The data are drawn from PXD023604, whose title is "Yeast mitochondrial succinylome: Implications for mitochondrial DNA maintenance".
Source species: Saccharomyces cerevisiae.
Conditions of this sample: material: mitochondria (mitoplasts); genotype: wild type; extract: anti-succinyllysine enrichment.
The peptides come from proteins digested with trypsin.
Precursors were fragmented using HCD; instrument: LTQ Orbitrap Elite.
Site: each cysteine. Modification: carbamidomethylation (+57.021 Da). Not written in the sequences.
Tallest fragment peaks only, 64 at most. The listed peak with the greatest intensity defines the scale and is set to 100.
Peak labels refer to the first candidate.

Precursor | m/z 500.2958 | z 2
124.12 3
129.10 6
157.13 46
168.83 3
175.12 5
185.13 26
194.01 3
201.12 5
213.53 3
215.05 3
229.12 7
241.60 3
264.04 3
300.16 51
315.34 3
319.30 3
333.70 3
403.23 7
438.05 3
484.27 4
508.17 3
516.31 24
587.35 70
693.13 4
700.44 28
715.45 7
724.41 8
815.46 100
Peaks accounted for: a2 157.13; y1 175.12; b2 185.13; internal LD-CO 201.12; internal LD 229.12; b3 300.16; y2 403.23; b5 484.27; y3 516.31; y4 587.35; y5 700.44; y6 815.46
Ranking:
#1 ALDIALK(succ)R [0.90]
PTMs: succinylation on K7
Elemental formula: C44H78N12O14
Precursor mass error: +1.0 ppm
Bond coverage: 6 of 7
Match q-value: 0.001
Source protein: Homoisocitrate dehydrogenase, mitochondrial (LYS12, P40495)
Organism: Saccharomyces cerevisiae
Precursor neutral mass: 998.577 Da